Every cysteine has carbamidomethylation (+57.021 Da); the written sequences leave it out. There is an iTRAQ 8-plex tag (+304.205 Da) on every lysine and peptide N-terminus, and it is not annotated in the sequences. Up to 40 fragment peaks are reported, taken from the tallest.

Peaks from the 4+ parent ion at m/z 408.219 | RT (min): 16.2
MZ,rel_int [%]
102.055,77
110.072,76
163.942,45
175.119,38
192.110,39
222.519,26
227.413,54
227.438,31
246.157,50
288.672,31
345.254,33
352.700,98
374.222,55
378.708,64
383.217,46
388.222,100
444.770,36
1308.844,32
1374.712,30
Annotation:
388.222	b4^2
352.700	b3^2
102.055	E immonium
110.072	H immonium
246.157	y2
383.217	y3
192.110	y3^2
175.119	y1
444.770	b5^2
288.672	b2^2
Ranking:
  RDQALTEEHAR [confident, 99%]
Residues the ladder does not order: R1-D2, T6-E8

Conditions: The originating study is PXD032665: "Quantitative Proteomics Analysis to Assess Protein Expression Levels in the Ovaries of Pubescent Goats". Sample source (organism): Capra hircus. Experimental condition: strain: Anhui white goat; material: ovary; itraq mix: prepubertal and pubertal ovaries. The digest was prepared with trypsin. What were the spectra measured on? Q Exactive HF.